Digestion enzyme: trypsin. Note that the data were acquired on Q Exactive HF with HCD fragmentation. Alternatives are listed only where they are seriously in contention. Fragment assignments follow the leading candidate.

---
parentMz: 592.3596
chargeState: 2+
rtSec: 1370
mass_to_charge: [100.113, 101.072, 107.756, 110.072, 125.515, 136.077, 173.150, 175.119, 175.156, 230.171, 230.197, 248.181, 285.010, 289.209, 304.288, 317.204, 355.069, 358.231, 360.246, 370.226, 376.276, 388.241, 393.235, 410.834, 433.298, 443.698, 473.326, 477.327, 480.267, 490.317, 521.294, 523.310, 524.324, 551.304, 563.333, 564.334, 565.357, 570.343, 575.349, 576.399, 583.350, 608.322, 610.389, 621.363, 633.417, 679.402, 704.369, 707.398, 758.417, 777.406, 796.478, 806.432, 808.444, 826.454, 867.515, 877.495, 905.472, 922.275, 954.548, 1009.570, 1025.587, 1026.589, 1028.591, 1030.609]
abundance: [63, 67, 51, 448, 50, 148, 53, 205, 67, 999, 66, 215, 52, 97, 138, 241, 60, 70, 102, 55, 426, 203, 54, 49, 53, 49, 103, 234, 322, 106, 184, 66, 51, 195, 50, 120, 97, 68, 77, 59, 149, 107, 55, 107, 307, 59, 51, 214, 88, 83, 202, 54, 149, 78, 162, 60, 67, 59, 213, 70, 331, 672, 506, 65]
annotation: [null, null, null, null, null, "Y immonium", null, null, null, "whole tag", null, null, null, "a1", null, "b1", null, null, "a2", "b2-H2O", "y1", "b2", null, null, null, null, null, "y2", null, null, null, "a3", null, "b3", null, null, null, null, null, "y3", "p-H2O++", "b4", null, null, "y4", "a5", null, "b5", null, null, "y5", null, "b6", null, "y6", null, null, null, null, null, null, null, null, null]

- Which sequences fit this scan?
  (tmt)-SAYGVTK(tmt)
Assignment confidence: 99%